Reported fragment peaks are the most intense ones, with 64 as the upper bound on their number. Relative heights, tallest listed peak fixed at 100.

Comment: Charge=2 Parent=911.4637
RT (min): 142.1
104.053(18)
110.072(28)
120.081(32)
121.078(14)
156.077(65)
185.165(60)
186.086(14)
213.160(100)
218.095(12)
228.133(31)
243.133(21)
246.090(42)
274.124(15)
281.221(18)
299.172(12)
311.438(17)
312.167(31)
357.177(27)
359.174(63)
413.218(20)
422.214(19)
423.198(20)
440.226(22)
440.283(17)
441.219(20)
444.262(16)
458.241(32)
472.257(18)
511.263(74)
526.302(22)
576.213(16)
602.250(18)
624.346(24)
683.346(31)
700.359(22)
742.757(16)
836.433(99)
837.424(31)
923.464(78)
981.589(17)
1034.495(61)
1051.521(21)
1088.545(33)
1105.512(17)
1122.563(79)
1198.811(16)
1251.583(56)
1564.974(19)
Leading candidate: VLMNLEAQSPDIAQGVH, 99%
Modified residues: none | Explained intensity: 78% | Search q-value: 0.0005 | Order not fixed by the main ion series: V1-L2, M3-N4, P10-D11, G15-V16
Peak identities:
b2: 213.160
y8: 836.433
y11: 1122.563
y9: 923.464
y5: 511.263
y1: 156.077
LMN internal: 359.174
y10-17: 1034.495
a2: 185.165
y12: 1251.583
MN internal: 246.090
b4: 458.241
y3: 312.167
NL internal: 228.133
b6-17: 683.346
imm(H): 110.072
NLE internal: 357.177
y6: 624.346
b6: 700.359
y4: 440.226
y10: 1051.521
LE internal: 243.133
y4-17: 423.198
b4-17: 441.219
y4-18: 422.214
LMNL internal: 472.257
imm(M): 104.053
y11-17: 1105.512
QG internal: 186.086
MN-28 internal: 218.095

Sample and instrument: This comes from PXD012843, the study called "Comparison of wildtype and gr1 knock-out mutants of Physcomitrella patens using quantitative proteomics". The sample is from Physcomitrium patens. Experimental condition: material: protonema; treatment: high light; time: 1 h; mixed genotypes: wild type background (plastid roGFP2 sensor line) and gr1 knockout. The peptides come from proteins digested with trypsin. Peptides were fragmented with HCD and the spectra were recorded on Q Exactive.